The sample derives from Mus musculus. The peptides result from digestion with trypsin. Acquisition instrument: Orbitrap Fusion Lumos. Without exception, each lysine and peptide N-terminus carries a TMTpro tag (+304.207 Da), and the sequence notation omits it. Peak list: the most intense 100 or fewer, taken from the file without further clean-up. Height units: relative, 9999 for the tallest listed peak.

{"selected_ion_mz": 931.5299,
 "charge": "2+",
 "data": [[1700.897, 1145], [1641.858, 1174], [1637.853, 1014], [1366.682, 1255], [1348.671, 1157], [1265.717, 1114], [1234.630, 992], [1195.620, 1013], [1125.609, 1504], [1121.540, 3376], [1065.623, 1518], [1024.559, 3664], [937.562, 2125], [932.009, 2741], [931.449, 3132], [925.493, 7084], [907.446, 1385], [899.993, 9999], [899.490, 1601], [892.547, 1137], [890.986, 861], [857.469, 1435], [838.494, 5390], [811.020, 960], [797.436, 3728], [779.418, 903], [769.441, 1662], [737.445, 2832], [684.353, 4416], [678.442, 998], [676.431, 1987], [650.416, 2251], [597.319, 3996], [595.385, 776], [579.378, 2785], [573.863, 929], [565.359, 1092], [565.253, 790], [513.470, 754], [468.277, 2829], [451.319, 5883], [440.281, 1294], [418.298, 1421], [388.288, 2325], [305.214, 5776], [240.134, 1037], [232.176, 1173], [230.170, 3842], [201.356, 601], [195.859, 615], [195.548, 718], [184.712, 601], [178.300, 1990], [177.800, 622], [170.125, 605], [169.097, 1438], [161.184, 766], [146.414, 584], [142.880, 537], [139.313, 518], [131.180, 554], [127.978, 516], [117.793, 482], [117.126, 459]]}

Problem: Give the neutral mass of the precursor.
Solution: It is 1861.045 Da, since (m/z − 1.00728) × 2 gives that value.

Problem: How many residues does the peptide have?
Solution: Peptide length = 11 residues.

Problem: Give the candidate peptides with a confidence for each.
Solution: YESIQVTSAQK
Chance of being right: 0.99

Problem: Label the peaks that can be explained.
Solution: b5 (925.493), y1 (451.319), cleaved tag (305.214), y5 (838.494), b3 (684.353), b2 (597.319), b4 (797.436), b6 (1024.559), y4 (737.445), b1 (468.277), y2 (579.378), y3 (650.416), y6 (937.562), a4 (769.441), y7 (1065.623), b7 (1125.609), a1 (440.281), b8-NH3 (1195.620), b4-H2O (779.418)